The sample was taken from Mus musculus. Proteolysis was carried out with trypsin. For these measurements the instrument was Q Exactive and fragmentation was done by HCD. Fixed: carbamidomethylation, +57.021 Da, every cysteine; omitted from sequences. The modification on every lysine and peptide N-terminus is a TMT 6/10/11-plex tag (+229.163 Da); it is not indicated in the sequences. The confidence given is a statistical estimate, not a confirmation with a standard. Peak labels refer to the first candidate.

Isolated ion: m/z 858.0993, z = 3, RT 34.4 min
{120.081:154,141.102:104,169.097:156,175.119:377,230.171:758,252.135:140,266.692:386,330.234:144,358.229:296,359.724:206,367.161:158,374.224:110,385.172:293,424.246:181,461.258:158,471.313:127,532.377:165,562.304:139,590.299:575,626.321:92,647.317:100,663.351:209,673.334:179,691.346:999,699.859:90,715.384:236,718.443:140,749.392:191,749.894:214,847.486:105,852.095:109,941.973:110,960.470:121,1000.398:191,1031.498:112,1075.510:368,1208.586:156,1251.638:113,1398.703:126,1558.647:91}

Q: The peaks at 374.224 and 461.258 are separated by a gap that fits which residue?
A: Observed difference: 87.034. Matching residue: serine (S). Residue mass: 87.032.

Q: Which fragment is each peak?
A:
- 175.119: y1
- 532.377: y2
- 266.692: y2++
- 718.443: y4
- 359.724: y4++
- 847.486: y5
- 424.246: y5++
- 1251.638: y9
- 626.321: y9++
- 1398.703: y10
- 699.859: y10++
- 749.392: y11++
- 374.224: b2
- 461.258: b3
- 590.299: b4
- 691.346: b5
- 1075.510: b9
- 673.334: b5-H2O
- 562.304: a4
- 663.351: a5
- 852.095: prec-H2O+++
- 141.102: int(PA-CO)
- 169.097: int(PA)
- 385.172: int(PATD)
- 120.081: imm F
- 230.171: whole tag
- 749.894: y11++ 13C

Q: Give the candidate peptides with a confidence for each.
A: GSSETPATDVFSSTEEGEKR
ID confidence: 0.99

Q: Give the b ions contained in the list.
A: b2, b3, b4, b5 and b9.

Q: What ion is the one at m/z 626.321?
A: The peak at m/z 626.321 comes from y9++, that is, the last 9 residues (SSTEEGEKR), charge 2+.